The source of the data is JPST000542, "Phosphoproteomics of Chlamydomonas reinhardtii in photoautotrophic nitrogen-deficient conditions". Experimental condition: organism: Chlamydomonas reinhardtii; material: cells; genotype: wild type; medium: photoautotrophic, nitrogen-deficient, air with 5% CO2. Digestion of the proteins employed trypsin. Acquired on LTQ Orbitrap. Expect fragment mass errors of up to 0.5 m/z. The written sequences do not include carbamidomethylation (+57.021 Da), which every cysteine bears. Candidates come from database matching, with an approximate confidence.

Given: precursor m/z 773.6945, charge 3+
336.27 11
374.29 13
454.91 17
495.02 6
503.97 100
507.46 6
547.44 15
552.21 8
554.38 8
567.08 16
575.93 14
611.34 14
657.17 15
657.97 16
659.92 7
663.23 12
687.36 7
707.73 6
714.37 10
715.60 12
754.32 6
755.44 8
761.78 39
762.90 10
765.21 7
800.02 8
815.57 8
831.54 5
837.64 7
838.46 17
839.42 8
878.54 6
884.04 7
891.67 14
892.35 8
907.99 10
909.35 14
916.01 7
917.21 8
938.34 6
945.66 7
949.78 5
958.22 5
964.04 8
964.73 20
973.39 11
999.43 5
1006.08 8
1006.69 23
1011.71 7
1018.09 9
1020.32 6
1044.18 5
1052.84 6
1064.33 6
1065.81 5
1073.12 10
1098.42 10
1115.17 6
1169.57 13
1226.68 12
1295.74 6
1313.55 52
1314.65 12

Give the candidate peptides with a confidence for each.
LLAQQSGGGGNDAGSPAS[Phospho]PSLAQR
Confidence: 0.90
Other candidates: LLAQQSGGGGNDAGSPASPS[Phospho]LAQR, 0.05

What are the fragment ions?
* 503.97 = y9^2
* 1313.55 = b15
* 964.73 = b21-H2O^2
* 838.46 = y7
* 454.91 = y9-H3PO4^2
* 547.44 = y10^2
* 575.93 = y11^2
* 611.34 = y12^2
* 909.35 = y8
* 1169.57 = b13
* 374.29 = y3
* 1226.68 = b14
* 1314.65 = b15 13C
* 336.27 = y6^2
* 973.39 = b21^2
* 1073.12 = b23^2
* 907.99 = b20-H2O^2
* 554.38 = b5
* 755.44 = b8
* 839.42 = y7 13C
* 1011.71 = y21^2
* 659.92 = y13-H2O^2
* 1295.74 = b15-H2O
* 754.32 = y15^2

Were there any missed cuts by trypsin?
Zero missed sites.

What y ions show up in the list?
y3, y6, y7, y8, y9, y10, y11, y12, y15 and y21.

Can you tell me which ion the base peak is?
The peak at m/z 503.97 is the ion y9^2, which here means the last 9 residues (PASPSLAQR), charge 2+.

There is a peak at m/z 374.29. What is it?
You are looking at y3 at m/z 374.29, which corresponds to the last 3 residues (AQR), charge 1+.